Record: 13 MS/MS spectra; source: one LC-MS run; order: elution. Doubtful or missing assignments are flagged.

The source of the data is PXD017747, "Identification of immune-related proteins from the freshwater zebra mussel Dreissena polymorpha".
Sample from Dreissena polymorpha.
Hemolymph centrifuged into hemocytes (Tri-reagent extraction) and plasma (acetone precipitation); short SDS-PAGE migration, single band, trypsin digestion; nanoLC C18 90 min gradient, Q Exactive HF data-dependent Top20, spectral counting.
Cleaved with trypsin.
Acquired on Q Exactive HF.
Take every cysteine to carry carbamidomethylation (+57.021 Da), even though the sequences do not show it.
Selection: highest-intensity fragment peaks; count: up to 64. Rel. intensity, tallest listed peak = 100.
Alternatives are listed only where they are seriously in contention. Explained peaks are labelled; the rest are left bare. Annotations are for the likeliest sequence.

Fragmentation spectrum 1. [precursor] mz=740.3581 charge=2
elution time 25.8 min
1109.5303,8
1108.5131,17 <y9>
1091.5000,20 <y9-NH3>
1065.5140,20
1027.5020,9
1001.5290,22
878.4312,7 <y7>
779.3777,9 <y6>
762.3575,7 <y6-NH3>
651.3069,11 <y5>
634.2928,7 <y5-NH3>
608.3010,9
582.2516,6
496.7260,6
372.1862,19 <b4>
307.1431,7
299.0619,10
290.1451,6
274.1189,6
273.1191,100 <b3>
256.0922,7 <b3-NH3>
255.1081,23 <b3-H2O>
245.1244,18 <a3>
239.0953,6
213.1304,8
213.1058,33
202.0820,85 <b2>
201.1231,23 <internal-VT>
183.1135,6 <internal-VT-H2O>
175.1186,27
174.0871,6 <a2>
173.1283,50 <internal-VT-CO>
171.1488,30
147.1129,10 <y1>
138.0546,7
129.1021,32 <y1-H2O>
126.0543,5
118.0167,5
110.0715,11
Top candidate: NSAVTEVQGM[+15.9949]EK[+43.0058]K
ID confidence: high
Precursor mass error: -1.3 ppm
Bonds covered: 7 of 12

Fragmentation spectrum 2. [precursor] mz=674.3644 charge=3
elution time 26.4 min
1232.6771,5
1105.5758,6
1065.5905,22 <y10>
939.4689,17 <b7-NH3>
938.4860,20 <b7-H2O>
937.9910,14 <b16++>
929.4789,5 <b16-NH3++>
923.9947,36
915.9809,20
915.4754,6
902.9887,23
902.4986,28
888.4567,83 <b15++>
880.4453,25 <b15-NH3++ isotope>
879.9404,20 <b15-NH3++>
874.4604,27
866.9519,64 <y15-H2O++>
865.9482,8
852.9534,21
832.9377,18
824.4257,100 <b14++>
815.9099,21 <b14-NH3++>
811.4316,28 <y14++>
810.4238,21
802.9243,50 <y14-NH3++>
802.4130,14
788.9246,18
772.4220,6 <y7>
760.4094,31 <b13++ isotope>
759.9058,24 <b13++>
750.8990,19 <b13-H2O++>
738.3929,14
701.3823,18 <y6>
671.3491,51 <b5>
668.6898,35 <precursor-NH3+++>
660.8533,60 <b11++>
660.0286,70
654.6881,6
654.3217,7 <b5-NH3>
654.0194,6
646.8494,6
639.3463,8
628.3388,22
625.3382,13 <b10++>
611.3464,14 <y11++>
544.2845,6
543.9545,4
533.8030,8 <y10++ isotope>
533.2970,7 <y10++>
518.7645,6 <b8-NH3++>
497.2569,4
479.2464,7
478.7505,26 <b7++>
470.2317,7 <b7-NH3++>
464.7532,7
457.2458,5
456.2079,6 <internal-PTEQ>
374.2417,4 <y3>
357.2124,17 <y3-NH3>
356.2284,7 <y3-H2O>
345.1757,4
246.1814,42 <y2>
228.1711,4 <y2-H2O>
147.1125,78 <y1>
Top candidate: VK[+43.0058]ERDERPPVAPTEQVK
ID confidence: moderate
Alternatives: [+43.0058]-VKERDERPPVAPTEQVK - very low
The site of the modification is ambiguous.
Protein match: Uncharacterized protein (DPMN_108715, A0A9D4K9F4)

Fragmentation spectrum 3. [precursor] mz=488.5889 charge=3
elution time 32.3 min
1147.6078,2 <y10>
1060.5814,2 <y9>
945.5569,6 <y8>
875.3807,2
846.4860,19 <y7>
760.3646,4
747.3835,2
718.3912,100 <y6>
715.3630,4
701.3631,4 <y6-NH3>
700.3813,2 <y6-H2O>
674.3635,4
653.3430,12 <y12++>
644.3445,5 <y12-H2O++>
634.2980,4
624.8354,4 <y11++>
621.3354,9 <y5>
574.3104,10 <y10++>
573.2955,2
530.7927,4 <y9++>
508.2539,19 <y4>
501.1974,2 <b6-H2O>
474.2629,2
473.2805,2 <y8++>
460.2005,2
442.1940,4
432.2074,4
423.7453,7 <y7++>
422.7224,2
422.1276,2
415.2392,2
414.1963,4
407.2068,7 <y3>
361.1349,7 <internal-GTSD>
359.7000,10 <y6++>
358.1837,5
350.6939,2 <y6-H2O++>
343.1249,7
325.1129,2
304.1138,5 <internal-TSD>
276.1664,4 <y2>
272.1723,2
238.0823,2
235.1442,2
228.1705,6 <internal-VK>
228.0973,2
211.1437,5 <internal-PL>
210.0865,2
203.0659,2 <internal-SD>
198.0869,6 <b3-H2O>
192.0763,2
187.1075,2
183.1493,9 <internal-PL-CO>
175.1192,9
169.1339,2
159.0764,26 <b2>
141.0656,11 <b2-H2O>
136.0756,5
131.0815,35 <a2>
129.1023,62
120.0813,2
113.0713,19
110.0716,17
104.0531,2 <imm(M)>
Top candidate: GTGTSDVKPLTMSR[+14.0157]
ID confidence: low

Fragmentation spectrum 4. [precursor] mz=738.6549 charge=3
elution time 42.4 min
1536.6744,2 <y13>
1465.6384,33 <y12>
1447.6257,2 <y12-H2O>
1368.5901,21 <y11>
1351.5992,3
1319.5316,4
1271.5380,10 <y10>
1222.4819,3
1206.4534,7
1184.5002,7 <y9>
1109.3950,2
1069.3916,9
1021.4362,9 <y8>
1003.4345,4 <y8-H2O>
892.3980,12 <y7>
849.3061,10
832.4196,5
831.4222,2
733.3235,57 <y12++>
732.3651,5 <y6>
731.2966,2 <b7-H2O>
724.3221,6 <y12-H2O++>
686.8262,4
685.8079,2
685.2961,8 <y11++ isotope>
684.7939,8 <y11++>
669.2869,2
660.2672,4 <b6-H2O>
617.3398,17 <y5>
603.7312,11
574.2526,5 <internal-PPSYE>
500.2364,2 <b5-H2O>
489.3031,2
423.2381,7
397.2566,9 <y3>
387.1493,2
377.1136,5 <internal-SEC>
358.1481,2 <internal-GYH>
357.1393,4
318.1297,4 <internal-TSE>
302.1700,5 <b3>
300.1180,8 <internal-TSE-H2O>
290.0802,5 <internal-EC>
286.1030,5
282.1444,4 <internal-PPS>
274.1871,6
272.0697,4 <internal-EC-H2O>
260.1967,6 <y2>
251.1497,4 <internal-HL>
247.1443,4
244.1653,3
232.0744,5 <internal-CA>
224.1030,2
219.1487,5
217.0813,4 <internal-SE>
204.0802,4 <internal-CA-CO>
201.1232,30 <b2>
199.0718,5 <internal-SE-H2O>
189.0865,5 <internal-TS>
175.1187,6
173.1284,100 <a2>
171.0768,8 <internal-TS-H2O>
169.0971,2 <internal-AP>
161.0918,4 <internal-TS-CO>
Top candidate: TVTSECAPPSYECDGYHLK
ID confidence: very high
Precursor mass error: +1.1 ppm
Bonds covered: 13 of 18
Cleavage: one end was not made by the enzyme

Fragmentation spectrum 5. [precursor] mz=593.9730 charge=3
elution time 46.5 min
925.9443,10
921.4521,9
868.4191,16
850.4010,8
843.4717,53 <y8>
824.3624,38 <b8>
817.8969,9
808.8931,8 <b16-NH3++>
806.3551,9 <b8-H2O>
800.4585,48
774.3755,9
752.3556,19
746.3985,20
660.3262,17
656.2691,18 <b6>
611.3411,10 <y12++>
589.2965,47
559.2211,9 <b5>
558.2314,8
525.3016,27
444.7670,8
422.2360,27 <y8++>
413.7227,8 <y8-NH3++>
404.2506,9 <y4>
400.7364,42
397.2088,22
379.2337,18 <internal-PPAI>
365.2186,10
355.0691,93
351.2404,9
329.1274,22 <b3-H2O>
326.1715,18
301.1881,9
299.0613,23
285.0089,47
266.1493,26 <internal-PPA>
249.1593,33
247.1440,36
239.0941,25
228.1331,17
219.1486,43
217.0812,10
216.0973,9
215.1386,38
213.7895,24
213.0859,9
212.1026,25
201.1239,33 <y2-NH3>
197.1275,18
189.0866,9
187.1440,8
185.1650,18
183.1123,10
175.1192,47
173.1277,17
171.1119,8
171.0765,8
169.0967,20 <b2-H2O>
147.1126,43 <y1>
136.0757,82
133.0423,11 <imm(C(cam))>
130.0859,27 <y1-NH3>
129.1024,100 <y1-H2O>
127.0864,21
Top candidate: VSCPDPPAIPNGK[+43.0058]VSAK
ID confidence: low

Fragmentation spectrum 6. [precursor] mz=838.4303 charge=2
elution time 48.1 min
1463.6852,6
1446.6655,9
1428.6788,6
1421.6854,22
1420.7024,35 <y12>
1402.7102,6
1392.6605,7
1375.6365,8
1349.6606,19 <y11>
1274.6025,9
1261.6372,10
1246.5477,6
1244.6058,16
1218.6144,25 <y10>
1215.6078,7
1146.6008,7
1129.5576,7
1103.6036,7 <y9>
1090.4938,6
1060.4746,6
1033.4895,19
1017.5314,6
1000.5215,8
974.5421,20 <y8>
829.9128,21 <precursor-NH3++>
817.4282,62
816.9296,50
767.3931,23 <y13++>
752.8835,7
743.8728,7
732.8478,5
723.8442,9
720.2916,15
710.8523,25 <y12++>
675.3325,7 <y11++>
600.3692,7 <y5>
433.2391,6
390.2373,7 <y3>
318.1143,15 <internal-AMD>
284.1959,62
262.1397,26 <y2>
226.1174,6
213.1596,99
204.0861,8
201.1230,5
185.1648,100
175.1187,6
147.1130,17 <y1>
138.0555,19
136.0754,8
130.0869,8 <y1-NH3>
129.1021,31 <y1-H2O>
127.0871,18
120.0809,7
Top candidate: [+43.0058]-VLAMDESMRPIKDK
ID confidence: moderate

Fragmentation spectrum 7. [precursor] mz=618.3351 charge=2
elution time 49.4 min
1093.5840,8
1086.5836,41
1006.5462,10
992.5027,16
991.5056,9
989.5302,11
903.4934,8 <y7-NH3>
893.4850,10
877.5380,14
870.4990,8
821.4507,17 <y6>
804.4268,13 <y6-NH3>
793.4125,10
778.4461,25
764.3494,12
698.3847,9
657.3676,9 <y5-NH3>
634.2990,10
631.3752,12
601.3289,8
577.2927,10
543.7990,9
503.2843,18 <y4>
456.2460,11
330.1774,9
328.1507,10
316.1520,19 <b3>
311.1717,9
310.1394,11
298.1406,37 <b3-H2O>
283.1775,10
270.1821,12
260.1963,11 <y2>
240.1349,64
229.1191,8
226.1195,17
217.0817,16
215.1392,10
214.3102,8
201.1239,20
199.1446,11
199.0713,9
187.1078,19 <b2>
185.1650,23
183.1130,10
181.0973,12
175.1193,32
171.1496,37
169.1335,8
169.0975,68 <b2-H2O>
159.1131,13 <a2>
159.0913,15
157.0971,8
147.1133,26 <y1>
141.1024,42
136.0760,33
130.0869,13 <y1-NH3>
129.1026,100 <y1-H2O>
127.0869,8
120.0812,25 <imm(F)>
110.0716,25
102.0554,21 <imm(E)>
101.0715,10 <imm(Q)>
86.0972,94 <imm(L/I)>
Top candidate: VSEVFK[+43.0058]DQLK
ID confidence: high
Precursor mass error: -0.1 ppm
Bonds covered: 6 of 9
Protein match: Alpha-1,4 glucan phosphorylase (DPMN_089197, A0A9D4KVI1)

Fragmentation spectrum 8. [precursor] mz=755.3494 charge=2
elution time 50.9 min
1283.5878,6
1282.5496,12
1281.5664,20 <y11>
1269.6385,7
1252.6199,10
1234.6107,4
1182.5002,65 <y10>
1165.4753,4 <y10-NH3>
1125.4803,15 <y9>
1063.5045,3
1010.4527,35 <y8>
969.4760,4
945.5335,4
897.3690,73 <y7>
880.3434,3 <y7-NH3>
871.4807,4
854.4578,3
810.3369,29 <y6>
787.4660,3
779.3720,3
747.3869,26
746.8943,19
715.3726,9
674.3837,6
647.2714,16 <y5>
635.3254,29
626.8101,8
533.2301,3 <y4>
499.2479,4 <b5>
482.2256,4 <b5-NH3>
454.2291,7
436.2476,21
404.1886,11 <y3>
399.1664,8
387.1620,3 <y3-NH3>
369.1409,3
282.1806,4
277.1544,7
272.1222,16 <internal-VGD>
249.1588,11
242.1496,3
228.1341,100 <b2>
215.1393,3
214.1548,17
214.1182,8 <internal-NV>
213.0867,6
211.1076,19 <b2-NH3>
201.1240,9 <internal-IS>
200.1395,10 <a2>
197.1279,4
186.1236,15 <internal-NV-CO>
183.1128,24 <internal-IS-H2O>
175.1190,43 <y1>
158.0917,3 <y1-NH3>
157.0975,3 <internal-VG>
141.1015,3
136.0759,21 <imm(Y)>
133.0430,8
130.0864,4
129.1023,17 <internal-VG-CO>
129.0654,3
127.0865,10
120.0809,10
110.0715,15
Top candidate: LNVGDISYNENDR with an M+1 precursor
ID confidence: high
Bonds covered: 10 of 12
Protein match: C1q domain-containing protein (DPMN_192722, A0A9D4BH43)

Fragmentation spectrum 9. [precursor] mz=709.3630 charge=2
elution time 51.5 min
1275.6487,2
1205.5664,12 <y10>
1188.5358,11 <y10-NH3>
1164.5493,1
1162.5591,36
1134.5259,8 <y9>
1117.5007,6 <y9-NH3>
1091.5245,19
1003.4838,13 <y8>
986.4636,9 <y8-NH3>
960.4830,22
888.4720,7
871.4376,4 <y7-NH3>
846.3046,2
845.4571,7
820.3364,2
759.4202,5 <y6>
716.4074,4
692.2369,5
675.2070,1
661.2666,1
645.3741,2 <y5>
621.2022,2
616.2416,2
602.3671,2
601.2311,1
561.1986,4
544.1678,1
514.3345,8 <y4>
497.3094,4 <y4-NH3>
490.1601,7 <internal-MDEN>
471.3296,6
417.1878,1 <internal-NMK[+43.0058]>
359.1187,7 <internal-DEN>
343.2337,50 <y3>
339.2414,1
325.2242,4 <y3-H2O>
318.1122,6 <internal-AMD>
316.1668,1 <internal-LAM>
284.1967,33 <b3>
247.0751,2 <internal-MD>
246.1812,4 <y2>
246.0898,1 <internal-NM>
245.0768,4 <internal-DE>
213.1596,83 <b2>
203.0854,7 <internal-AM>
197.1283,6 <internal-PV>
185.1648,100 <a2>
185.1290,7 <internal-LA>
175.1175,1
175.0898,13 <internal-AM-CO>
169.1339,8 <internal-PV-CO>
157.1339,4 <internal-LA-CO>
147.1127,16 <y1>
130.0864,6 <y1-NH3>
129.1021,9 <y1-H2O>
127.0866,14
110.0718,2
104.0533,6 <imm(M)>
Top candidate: VLAMDENMK[+43.0058]PVK
ID confidence: high
Precursor mass error: +0.7 ppm
Bonds covered: 9 of 11
Protein match: NTR domain-containing protein (DPMN_172131, A0A9D4E2J1)

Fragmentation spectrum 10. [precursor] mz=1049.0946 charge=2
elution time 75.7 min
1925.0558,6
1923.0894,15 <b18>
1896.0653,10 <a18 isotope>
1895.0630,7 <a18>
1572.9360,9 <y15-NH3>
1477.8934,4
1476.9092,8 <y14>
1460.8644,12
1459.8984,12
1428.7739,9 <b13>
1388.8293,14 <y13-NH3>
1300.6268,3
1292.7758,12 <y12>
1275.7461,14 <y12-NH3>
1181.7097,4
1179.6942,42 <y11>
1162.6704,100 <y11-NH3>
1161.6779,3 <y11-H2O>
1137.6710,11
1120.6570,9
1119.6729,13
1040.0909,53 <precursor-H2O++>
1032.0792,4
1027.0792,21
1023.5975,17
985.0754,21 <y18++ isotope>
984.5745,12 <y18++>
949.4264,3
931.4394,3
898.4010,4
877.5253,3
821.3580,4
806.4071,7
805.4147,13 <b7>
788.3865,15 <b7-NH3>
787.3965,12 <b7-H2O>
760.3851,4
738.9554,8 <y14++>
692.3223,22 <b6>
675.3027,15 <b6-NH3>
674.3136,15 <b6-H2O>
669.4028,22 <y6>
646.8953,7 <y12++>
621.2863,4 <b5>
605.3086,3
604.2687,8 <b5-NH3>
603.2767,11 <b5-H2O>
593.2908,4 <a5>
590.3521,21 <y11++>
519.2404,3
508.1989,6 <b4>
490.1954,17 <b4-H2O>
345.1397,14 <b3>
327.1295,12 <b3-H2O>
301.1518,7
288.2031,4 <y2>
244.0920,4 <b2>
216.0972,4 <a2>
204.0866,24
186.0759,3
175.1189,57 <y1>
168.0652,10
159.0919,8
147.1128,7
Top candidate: ENTYLALIPGTVRPGNILR
ID confidence: very high
Precursor mass error: +0.2 ppm
Bonds covered: 11 of 18
Protein match: Uncharacterized protein (DPMN_108715, A0A9D4K9F4)
Cleavage: one end was not made by the enzyme

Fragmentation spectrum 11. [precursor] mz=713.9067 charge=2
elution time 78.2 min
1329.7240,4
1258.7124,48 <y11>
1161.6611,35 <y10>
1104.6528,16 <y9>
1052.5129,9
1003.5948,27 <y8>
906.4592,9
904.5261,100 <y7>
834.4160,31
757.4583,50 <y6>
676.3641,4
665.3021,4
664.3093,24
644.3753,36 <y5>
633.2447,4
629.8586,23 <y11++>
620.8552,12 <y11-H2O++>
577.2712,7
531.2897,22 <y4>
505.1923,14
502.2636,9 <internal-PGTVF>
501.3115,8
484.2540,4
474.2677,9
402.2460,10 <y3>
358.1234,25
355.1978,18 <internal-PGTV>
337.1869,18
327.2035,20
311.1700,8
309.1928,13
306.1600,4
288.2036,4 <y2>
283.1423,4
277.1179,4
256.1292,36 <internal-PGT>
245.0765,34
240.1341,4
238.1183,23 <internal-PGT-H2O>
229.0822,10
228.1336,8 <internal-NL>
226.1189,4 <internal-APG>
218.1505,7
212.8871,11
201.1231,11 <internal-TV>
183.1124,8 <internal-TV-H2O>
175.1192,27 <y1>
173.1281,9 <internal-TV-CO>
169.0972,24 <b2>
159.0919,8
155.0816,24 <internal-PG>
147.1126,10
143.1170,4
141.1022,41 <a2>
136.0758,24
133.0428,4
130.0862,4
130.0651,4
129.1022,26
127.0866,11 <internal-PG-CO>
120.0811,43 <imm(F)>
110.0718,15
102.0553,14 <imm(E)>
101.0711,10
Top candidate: PAPGTVFLLENLR
ID confidence: very high
Precursor mass error: +0.6 ppm
Bonds covered: 11 of 12
Protein match: Phosphoglycerate kinase (DPMN_103136, A0A9D4H9A4)
Cleavage: one end was not made by the enzyme

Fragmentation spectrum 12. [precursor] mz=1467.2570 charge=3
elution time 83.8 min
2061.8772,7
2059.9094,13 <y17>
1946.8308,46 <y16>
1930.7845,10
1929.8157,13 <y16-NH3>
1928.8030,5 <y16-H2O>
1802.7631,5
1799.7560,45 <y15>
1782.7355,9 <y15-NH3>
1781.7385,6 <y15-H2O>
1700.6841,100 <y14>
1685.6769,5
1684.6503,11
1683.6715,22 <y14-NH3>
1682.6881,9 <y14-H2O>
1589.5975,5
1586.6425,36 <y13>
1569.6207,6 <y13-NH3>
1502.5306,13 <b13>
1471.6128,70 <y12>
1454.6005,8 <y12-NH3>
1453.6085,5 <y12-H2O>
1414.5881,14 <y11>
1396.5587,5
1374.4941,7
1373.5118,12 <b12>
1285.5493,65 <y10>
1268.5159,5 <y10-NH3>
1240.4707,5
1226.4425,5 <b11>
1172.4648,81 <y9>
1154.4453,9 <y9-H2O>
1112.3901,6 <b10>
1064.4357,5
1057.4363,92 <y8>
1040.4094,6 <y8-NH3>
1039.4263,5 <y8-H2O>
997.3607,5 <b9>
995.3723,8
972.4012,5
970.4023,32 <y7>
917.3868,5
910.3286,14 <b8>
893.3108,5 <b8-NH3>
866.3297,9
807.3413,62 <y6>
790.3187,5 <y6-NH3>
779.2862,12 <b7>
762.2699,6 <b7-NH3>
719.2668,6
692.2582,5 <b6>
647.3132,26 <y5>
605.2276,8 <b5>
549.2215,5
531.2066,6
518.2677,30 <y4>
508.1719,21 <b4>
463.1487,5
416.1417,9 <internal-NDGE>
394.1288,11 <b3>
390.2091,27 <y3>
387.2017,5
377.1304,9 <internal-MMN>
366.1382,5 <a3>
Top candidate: MMMNPSSMSDNFESGTSDTSW[+15.9949]LFVNDGELDSYCEQNTR with an M+1 precursor
ID confidence: very high
Bonds covered: 26 of 37
Protein match: Reelin (DPMN_131701, A0A9D4FR46)

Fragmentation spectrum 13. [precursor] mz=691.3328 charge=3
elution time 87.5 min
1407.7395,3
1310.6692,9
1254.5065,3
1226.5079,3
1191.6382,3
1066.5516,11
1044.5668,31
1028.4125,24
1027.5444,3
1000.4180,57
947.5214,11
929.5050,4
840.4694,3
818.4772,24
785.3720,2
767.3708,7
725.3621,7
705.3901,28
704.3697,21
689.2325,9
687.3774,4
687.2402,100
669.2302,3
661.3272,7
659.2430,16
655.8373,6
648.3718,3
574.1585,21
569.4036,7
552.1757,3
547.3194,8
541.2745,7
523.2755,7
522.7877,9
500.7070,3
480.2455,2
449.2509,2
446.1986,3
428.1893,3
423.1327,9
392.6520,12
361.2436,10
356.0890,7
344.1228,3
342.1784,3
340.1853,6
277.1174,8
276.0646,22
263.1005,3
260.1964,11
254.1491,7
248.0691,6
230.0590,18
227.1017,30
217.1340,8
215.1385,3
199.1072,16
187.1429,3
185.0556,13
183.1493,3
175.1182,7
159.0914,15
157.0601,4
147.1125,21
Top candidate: unassigned